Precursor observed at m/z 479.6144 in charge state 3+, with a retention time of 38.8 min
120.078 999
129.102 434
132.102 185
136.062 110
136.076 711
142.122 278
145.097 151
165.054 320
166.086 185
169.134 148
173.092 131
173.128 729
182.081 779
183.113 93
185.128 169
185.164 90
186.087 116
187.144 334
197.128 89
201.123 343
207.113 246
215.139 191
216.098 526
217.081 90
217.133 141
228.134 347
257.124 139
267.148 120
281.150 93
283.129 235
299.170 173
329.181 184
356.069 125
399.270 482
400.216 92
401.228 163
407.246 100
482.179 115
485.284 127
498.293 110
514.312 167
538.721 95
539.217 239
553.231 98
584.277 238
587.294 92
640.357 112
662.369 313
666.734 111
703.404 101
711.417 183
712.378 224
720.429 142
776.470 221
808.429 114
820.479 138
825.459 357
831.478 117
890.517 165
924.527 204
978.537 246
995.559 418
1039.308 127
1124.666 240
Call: LTNIAVLKHNLNS
Conf.: firm, 99%
Other contenders: nothing close
Mods: none
Calculated monoisotopic mass: 1435.8147 Da
Error: +4.6 ppm
Explained intensity: 22%
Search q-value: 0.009
From protein: HLA class II histocompatibility antigen, DQ alpha 1 chain (HLA-DQA1, P01909)
Position in protein: 85-97
Residues whose order the peaks leave open: H9-S13
Ions assigned:
120.078 999 ?
129.102 434 ?
132.102 185 ?
136.062 110 ?
136.076 711 ?
142.122 278 ?
145.097 151 ?
165.054 320 ?
166.086 185 ?
169.134 148 ?
173.092 131 ?
173.128 729 ?
182.081 779 ?
183.113 93 ?
185.128 169 ?
185.164 90 ?
186.087 116 ?
187.144 334 a2
197.128 89 b2-H2O
201.123 343 ?
207.113 246 ?
215.139 191 b2
216.098 526 ?
217.081 90 ?
217.133 141 ?
228.134 347 ?
257.124 139 ?
267.148 120 ?
281.150 93 ?
283.129 235 ?
299.170 173 int NIA
329.181 184 b3
356.069 125 ?
399.270 482 ?
400.216 92 int TNIA
401.228 163 ?
407.246 100 ?
482.179 115 ?
485.284 127 ?
498.293 110 y9^2+
514.312 167 ?
538.721 95 ?
539.217 239 ?
553.231 98 ?
584.277 238 y5
587.294 92 ?
640.357 112 ?
662.369 313 y12^2+
666.734 111 ?
703.404 101 ?
711.417 183 ?
712.378 224 y6
720.429 142 ?
776.470 221 ?
808.429 114 y7-NH3
820.479 138 ?
825.459 357 y7
831.478 117 ?
890.517 165 ?
924.527 204 y8
978.537 246 y9-NH3
995.559 418 y9
1039.308 127 ?
1124.666 240 ?

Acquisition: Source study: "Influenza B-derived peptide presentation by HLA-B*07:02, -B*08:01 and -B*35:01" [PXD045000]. The sample material stems from Homo sapiens. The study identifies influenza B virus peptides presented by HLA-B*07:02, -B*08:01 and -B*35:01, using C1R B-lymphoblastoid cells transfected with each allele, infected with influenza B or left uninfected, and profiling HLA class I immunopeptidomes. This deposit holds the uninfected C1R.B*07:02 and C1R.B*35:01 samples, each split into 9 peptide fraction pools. The peptides were analyzed without enzymatic digestion. Which instrument? Q Exactive.